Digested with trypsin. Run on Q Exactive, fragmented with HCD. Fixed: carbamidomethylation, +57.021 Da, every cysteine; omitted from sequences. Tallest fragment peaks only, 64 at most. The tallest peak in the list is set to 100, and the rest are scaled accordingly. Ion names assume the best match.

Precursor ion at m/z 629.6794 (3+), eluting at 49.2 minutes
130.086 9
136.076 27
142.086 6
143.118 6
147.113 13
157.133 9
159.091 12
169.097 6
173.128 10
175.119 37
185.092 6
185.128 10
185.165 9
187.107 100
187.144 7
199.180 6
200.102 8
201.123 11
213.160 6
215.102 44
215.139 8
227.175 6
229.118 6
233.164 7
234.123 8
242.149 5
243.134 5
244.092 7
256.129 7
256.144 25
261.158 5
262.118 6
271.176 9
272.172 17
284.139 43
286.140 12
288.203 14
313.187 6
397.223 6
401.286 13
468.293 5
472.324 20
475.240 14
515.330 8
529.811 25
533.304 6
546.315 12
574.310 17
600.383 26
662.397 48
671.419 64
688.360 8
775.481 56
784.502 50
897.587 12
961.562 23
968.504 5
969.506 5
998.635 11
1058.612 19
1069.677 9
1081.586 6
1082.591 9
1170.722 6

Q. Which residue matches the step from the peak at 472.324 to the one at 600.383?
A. The gap comes to 128.059. The residue that fits is glutamine (Q), residue mass 128.059.

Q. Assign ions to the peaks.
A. int(LA-CO) = 157.133 | y1 = 175.119 | int(LA) = 185.128 | a2 = 187.107 | int(TL-CO) = 187.144 | int(LL-CO) = 199.180 | int(AQ) = 200.102 | b2 = 215.102 | int(TL) = 215.139 | int(LL) = 227.175 | int(AGD) = 244.092 | y2-NH3 = 271.176 | b3 = 286.140 | y2 = 288.203 | int(LAQ) = 313.187 | y3 = 401.286 | y4 = 472.324 | y5 = 600.383 | y6 = 671.419 | y7 = 784.502 | y8 = 897.587 | y9 = 998.635 | y10 = 1069.677 | y11 = 1170.722

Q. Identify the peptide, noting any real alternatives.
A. DVAGDGTTTATLLAQAIIR (99%)

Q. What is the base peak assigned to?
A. m/z 187.107 represents a2, namely the first 2 residues (DV), charge 1+, minus CO.

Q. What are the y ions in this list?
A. y1, y2, y3, y4, y5, y6, y7, y8, y9, y10 and y11.

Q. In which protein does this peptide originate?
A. Chaperonin GroEL (groEL, P48212, Acetivibrio thermocellus), residues 82 to 100 (other genes whose proteins hold it: 1).